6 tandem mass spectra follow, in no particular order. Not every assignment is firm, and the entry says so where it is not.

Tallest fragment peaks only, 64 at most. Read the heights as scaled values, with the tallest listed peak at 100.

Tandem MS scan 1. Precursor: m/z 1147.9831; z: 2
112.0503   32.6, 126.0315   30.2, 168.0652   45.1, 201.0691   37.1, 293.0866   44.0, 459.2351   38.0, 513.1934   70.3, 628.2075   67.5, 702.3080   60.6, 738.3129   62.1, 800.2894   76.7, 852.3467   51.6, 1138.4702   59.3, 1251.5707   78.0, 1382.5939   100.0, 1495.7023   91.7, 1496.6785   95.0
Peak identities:
y(5): 628.21
y(7) +TA: 800.29
b(6): 738.31
b(7) +N: 852.35
b(10) +TGQ: 1138.47
b(11) +L: 1251.57
b(12) +M: 1382.59
b(13) +I: 1495.70
y(7)-H3PO4: 702.31
Assignment: HDEQDLNTGQLMITAQQDS[Phospho]A (prob. 50%) / HDEQDLNTGQLMIT[Phospho]AQQDSA (prob. 40%)
The doubt is over which residue is modified.
Source protein: G-protein coupled receptors family 1 profile domain-containing protein (A0A913Y6U9); Protein's organism: Exaiptasia diaphana

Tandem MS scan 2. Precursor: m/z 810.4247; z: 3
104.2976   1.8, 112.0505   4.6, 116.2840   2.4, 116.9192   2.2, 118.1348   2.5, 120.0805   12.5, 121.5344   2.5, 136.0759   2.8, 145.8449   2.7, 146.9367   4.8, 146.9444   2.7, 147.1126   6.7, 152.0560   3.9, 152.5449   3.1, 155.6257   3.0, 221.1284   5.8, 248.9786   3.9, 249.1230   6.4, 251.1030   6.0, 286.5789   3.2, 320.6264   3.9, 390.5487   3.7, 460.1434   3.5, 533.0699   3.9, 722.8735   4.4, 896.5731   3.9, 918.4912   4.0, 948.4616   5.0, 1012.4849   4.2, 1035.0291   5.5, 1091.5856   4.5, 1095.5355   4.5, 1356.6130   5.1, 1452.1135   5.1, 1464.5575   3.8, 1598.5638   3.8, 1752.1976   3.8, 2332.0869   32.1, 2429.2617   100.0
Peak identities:
y(1) +K: 147.11
y(9): 948.46
y(10) +F: 1095.54
b(2) +TF: 249.12
b(8): 918.49
a(2): 221.13
parent: 2429.26
imm. F: 120.08
Assignment: TFLEKEVAVIGFFADKESEAAK (prob. 60%)

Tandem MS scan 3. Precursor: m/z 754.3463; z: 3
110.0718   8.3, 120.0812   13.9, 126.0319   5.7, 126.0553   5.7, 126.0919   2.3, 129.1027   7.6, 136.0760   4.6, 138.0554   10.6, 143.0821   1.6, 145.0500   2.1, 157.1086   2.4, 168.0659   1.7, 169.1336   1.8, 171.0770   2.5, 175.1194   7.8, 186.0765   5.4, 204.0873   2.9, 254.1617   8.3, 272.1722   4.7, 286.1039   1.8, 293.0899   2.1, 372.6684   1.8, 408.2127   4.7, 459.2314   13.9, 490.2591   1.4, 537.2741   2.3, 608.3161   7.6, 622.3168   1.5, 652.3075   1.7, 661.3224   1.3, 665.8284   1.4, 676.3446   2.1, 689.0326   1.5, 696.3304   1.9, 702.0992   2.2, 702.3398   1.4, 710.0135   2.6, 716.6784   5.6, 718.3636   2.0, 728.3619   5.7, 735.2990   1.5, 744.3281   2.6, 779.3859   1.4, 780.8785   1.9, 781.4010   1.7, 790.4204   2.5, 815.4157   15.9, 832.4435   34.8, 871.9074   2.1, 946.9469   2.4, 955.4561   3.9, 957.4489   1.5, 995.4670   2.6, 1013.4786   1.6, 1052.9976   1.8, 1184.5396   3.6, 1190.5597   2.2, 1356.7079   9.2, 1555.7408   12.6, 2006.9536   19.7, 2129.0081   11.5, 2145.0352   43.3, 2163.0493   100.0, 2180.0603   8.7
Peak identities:
y(1) +R: 175.12
y(2) +P: 272.17
y(7): 832.44
y(8)(2+) +F: 490.26
y(11)(2+) +NNN: 661.32
y(13) +FS: 1555.74
b(2) +RP: 254.16
y(1)-H2O: 157.11
y(6)-NH3: 718.36
y(7)-NH3: 815.42
y(7)-NH3(2+): 408.21
y(12)-NH3(2+): 696.33
y(17)-H3PO4(2+): 955.46
y(18)-H3PO4: 2006.95
b(6)-H3PO4: 608.32
b(11)-H3PO4: 1184.54
imm. F: 120.08
imm. Y: 136.08
Assignment: RPVS[Phospho]ADFSNNNFPGSYRPR (prob. 90%)
Molecular formula: C95H142N31O32P; Source protein: Calponin-homology (CH) domain-containing protein (A0A913WSE1); Protein's organism: Exaiptasia diaphana

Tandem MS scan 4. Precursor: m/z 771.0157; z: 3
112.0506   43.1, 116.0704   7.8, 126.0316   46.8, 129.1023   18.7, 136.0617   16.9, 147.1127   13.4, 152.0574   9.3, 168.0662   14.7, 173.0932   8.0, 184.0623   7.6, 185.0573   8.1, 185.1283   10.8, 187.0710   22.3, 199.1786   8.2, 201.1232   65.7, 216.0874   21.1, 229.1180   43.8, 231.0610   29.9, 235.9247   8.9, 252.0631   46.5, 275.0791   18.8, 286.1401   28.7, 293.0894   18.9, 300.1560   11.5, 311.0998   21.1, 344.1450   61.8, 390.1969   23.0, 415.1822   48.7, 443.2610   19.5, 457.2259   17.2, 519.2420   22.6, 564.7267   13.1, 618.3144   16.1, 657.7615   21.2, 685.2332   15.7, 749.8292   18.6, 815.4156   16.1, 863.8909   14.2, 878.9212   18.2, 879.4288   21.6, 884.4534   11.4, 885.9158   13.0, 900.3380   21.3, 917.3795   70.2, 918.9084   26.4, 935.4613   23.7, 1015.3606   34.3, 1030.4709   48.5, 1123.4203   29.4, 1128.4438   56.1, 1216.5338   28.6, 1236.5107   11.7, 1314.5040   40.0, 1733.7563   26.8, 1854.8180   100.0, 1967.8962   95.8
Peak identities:
y(1) +K: 147.11
y(4) +PAQ: 443.26
y(14)(2+): 749.83
y(17) +ENL: 1854.82
y(18) +L: 1967.90
b(2) +DD: 231.06
b(3) +L: 344.15
b(4) +L: 457.23
y(1)-H2O: 129.10
y(9)-H3PO4: 884.45
y(17)-H3PO4(2+): 878.92
y(17)-H2O(2+): 918.91
y(18)-H3PO4(2+): 935.46
internal PTS: 286.14
y(17)-H3PO4(2+)+i: 879.43
Assignment: DDLLENLSEGDKS[Phospho]PTSSPAQK (prob. 55%) / DDLLENLSEGDKSPTSS[Phospho]PAQK (prob. 15%) / DDLLENLS[Phospho]EGDKSPTSSPAQK (prob. 5%) / DDLLENLSEGDKSPTS[Phospho]SPAQK (prob. 5%)
The doubt is over which residue is modified.
Source protein: Serine/threonine-protein phosphatase (A0A913XJ10); Protein's organism: Exaiptasia diaphana

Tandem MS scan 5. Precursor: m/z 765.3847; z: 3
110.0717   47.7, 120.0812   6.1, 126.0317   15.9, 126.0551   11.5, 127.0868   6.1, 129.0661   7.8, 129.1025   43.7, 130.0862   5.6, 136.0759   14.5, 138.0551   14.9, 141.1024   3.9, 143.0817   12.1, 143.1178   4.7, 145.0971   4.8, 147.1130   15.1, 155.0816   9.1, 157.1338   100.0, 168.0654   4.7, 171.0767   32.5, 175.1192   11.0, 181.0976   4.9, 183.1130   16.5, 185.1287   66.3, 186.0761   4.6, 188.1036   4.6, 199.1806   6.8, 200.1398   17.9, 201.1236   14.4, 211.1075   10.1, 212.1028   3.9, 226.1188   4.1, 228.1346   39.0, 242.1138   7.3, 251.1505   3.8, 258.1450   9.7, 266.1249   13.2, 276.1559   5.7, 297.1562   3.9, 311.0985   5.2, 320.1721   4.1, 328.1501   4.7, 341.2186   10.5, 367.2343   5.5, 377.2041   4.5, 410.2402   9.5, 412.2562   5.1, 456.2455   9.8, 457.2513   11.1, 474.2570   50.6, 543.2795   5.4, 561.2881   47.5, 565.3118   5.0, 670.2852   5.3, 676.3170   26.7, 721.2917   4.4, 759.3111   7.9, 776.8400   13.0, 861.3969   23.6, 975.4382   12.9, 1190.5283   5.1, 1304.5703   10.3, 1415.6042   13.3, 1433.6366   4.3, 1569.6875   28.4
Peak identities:
y(1) +K: 147.11
y(2) +E: 276.16
y(3) +T: 377.20
y(4) +P: 474.26
y(5) +S: 561.29
y(6) +D: 676.32
y(8) +GQ: 861.40
y(9) +N: 975.44
y(11) +TN: 1190.53
y(12) +N: 1304.57
y(14) +HQ: 1569.69
b(2) +AL: 185.13
b(4) +LN: 412.26
y(1)-H2O: 129.10
y(1)-NH3: 130.09
y(2)-H2O: 258.15
y(4)-H2O: 456.25
y(5)-H2O: 543.28
y(13)-NH3: 1415.60
y(14)-NH3(2+): 776.84
a(2): 157.13
internal LS-H2O: 183.11
internal LN-CO: 200.14
internal LS: 201.12
internal LN: 228.13
internal LH: 251.15
internal HQ: 266.12
internal PTE: 328.15
internal LLN: 341.22
imm. H: 110.07
Assignment: ALLNLSLHQNTNNGQDSPTEK (prob. 99%)
Molecular formula: C95H156N30O36; Source protein: Poly [ADP-ribose] polymerase 14-like (A0A913YCY8); Protein's organism: Exaiptasia diaphana

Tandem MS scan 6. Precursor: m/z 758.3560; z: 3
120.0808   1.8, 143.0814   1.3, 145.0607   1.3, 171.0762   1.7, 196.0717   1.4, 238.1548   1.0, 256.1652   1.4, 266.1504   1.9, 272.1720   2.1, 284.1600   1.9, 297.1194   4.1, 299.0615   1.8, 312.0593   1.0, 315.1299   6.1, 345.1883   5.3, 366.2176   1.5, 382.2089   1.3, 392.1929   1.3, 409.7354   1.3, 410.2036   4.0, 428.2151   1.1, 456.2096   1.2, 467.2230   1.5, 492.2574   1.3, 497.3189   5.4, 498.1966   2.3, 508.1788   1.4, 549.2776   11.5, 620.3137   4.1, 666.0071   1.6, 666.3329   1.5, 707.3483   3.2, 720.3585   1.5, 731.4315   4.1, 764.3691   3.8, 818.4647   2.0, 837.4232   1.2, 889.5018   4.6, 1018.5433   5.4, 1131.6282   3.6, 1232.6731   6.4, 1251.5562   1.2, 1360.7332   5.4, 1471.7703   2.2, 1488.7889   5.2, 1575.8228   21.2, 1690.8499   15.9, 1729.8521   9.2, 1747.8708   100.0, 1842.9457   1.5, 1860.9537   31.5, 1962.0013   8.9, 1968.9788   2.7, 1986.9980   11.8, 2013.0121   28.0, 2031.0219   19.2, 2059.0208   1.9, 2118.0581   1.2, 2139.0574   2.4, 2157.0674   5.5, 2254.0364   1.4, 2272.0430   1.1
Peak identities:
y(2) +PR: 272.17
y(4) +PK: 497.32
y(6) +PH: 731.43
y(6)(2+): 366.22
y(7) +S: 818.46
y(7)(2+): 409.74
y(8) +A: 889.50
y(9) +E: 1018.54
y(10) +L: 1131.63
y(11) +T: 1232.67
y(12) +Q: 1360.73
y(13) +Q: 1488.79
y(14) +S: 1575.82
y(15) +D: 1690.85
y(16) +G: 1747.87
y(17) +L: 1860.95
y(18) +T: 1962.00
b(2) +GS: 145.06
b(3) +S[Phospho]: 312.06
y(13)-NH3: 1471.77
y(15)-NH3(2+): 837.42
y(16)-H2O: 1729.85
y(17)-H2O: 1842.95
y(19)-H3PO4: 2031.02
y(20)-H3PO4: 2118.06
b(4)-H3PO4: 315.13
b(5)-H3PO4: 428.22
b(5)-H2O: 508.18
Assignment: GSS[Phospho]TLGDSQQTLEASPHPKPR (prob. 90%) / GS[Phospho]STLGDSQQTLEASPHPKPR (prob. 5%)
The doubt is over which residue is modified.
Molecular formula: C91H150N29O37P; Source protein: Uncharacterized protein (A0A913YIW3); Protein's organism: Exaiptasia diaphana

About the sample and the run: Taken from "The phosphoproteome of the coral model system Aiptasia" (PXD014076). Material from Exaiptasia diaphana was analysed. enzyme=trypsin. Processing: isotope clusters collapsed and converted to charge 1; other peaks left as measured.